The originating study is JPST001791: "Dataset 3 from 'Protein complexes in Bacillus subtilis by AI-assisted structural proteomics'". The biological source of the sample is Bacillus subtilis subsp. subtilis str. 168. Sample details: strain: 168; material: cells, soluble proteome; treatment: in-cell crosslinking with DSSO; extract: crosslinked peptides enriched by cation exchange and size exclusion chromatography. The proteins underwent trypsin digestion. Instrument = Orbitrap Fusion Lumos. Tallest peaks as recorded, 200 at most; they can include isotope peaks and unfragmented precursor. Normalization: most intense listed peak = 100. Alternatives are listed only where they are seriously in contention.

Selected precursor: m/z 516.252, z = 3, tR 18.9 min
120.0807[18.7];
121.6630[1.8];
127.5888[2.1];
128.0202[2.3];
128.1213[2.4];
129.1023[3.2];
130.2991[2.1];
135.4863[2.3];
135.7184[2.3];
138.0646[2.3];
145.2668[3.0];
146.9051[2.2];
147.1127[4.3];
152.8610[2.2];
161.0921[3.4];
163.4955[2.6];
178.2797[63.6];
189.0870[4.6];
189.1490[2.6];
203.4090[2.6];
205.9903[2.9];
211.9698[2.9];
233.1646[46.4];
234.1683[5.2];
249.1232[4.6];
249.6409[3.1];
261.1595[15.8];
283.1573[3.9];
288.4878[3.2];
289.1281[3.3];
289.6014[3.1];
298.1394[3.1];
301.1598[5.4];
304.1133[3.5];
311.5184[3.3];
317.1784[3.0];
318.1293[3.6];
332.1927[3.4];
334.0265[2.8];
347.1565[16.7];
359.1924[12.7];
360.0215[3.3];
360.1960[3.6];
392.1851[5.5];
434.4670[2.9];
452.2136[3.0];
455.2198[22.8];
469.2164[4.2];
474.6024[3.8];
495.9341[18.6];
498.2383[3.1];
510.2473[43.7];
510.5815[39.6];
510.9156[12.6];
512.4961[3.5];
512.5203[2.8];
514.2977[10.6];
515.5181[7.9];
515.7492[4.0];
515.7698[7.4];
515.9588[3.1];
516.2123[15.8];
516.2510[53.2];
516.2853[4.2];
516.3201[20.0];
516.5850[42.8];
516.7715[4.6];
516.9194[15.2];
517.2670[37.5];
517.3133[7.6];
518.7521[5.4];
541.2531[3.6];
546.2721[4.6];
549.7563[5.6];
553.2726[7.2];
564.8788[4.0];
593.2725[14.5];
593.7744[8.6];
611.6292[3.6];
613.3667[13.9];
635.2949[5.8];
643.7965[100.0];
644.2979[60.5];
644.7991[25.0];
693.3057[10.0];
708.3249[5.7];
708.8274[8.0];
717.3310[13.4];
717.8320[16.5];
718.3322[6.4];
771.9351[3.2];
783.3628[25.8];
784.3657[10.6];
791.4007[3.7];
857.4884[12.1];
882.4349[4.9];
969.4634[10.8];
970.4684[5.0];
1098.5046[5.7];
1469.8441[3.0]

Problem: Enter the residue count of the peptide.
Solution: 14 residues in total.

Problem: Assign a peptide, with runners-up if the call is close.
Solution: LFTSESVTEGHPDK [99%]

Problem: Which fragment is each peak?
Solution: y(12)++ = 643.80 | y(12)++ isotope = 644.30 | parent+++ = 516.25 | a(2)+ = 233.16 | parent-H2O+++ = 510.25 | parent+++ isotope = 516.59 | parent-H2O+++ isotope = 510.58 | y(7)+ = 783.36 | y(12)++ 2nd isotope = 644.80 | F immonium = 120.08 | y(13)++ isotope = 717.83 | b(2)+ = 261.16 | parent+++ 2nd isotope = 516.92 | y(11)++ = 593.27 | y(13)++ = 717.33 | y(3)+ = 359.19 | parent-H2O+++ 2nd isotope = 510.92 | y(9)+ = 969.46 | y(7)+ isotope = 784.37 | y(11)++ isotope = 593.77 | y(13)-H2O++ isotope = 708.83 | y(5)+ = 553.27 | y(13)++ 2nd isotope = 718.33 | y(13)-H2O++ = 708.32 | y(10)+ = 1098.50 | y(10)++ = 549.76 | y(7)++ = 392.19 | a(2)+ isotope = 234.17 | y(9)+ isotope = 970.47 | y(8)+ = 882.43 | int(FT) = 249.12 | int(TS) = 189.09 | y(1)+ = 147.11 | y(3)+ isotope = 360.20 | int(TSE) = 318.13 | int(SES) = 304.11 | int(TS-CO) = 161.09 | y(1)-H2O+ = 129.10

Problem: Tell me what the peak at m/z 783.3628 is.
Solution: That's y(7)+ at m/z 783.3628, in other words the last 7 residues (TEGHPDK), charge 1+.

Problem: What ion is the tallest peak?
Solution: The signal at m/z 643.7965 corresponds to y(12)++, namely the last 12 residues (TSESVTEGHPDK), charge 2+.